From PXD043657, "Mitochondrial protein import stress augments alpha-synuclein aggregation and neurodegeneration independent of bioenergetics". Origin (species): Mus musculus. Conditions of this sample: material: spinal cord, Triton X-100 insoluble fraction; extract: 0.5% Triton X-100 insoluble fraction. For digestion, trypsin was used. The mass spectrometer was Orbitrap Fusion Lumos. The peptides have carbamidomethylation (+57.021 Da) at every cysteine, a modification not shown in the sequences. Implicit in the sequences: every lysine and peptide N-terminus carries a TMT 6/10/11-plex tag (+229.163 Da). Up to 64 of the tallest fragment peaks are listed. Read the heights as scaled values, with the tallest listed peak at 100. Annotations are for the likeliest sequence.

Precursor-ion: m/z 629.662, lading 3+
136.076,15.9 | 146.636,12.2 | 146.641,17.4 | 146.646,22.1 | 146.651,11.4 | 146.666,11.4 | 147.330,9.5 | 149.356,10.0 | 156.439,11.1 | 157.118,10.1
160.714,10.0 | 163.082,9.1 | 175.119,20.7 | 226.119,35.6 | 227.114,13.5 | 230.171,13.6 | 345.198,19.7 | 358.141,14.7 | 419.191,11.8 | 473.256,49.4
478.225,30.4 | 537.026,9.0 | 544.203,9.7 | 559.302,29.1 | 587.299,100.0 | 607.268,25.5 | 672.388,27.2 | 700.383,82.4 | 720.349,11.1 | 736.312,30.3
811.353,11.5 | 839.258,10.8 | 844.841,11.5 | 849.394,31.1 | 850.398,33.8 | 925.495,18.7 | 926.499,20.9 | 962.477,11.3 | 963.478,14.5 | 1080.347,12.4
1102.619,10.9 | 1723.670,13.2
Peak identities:
478.225 y4
607.268 y5 +E
736.312 y6 +E
849.394 y7 +L
962.477 y8 +I
345.198 b1 +D
473.256 b2 +Q
587.299 b3 +N
700.383 b4 +L
925.495 b6 +PQ
559.302 a3
672.388 a4
226.119 PQ internal
230.171 tag ion
850.398 y7+i
926.499 b6+i
Rank 1: DQNLPQILEESRSE 0.99
Mods: only the fixed ones | Formula: C76[13C]4H132N21[15N]O30 | Theoretical neutral mass: 1885.9584 Da | Backbone bonds with an ion: 9 of 13 | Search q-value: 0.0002 | Protein's organism: Mus musculus